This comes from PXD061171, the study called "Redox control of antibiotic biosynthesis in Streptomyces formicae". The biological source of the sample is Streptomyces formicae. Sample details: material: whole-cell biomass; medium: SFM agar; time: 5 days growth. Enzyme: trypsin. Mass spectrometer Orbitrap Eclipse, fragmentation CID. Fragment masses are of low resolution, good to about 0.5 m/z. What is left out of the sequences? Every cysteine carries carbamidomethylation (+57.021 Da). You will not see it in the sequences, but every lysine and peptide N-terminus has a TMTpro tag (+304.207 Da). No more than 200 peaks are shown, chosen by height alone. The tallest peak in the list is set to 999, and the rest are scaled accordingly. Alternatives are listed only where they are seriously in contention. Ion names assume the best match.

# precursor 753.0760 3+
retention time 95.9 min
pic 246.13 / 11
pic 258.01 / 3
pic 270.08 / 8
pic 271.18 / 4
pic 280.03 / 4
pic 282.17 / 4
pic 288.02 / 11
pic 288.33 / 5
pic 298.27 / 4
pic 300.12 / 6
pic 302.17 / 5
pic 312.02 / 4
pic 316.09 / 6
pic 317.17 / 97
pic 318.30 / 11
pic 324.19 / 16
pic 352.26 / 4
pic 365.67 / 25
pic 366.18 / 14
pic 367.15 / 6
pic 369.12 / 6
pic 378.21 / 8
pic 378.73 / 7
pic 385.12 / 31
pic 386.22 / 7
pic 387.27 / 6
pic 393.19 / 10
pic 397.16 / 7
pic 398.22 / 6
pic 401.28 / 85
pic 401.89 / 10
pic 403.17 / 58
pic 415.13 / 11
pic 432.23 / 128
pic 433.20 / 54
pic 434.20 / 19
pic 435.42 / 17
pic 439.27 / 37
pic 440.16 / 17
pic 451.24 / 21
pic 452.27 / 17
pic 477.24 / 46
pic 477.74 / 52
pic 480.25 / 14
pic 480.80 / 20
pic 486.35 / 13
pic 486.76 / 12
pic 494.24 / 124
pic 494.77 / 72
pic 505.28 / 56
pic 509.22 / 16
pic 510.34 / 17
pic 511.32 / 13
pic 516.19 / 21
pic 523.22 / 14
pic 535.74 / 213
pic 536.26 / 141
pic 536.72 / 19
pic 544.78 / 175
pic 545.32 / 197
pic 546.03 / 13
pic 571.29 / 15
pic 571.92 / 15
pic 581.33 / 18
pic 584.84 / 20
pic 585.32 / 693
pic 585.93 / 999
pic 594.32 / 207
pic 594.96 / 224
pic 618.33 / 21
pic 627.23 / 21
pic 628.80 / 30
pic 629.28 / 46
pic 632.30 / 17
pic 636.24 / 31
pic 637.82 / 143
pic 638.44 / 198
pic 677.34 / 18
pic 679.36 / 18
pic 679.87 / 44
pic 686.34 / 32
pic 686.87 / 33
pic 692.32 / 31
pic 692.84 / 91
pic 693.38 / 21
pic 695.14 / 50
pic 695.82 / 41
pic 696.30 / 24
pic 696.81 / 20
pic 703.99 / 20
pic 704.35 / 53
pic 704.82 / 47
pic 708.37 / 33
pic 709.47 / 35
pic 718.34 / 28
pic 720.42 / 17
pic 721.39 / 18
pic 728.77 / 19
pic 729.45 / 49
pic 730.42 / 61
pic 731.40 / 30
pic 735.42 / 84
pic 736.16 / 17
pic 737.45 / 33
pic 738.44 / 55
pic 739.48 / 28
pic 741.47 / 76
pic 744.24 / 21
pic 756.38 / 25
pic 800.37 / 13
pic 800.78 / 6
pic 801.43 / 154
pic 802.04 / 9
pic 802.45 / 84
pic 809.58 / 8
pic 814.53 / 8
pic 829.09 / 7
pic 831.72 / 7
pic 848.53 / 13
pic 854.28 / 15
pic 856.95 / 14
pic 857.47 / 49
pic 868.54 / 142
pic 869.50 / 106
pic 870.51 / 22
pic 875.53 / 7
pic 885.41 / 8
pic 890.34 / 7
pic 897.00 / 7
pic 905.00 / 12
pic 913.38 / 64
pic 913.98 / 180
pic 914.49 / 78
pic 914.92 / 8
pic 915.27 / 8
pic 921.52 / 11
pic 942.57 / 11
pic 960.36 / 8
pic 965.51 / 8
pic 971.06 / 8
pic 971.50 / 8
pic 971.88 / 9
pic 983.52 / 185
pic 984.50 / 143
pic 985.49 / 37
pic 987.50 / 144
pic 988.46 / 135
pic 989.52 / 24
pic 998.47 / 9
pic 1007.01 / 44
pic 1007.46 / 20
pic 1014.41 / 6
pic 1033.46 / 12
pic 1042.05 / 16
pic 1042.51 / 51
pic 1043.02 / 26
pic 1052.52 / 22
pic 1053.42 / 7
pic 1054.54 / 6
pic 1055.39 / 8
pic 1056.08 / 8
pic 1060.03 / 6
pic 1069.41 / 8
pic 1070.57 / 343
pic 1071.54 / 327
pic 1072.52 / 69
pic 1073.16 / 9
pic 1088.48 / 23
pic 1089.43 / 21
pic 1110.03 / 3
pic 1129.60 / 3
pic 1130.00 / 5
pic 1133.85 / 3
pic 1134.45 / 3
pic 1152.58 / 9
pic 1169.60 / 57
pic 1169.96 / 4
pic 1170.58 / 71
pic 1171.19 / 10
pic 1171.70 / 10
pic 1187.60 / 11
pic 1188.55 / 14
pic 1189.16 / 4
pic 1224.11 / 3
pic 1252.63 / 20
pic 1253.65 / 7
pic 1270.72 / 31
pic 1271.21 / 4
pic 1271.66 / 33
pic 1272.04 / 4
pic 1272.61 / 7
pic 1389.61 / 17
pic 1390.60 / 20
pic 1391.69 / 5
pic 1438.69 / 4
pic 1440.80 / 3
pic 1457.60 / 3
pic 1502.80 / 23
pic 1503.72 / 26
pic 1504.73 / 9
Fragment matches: 317.17: y3 +AAR, 432.23: y4 +D, 545.32: y5 +L, 868.54: y8 +LPL, 983.52: y9 +D, 1070.57: y10 +S, 535.74: y10(2+), 585.32: y11(2+) +V, 1270.72: y12 +T, 505.28: b2 +EA, 730.42: b4 +PQ, 801.43: b5 +A, 401.28: b5(2+), 987.50: b6 +W, 494.24: b6(2+), 1088.48: b7 +T, 544.78: b7(2+), 594.32: b8(2+) +V, 637.82: b9(2+) +S, 1502.80: b11 +DL, 913.98: b14(2+) +PLL, 737.45: y7-H2O, 738.44: y7-NH3, 1052.52: y10-H2O, 1170.58: b8-NH3, 686.34: b10-H2O(2+), 477.24: a2, 731.40: b4 iso1, 739.48: y7-NH3 iso1, 984.50: y9 iso1, 1053.42: y10-H2O iso1, 1503.72: b11 iso1
Proposed sequence: EAPQAWTVSDLPLLDAAR - 0.99
PTMs: only the fixed ones
Share of listed intensity explained: 43%
Bonds covered: 12 of 17
Organism: Streptomyces formicae
Neutral mass: 2256.206 Da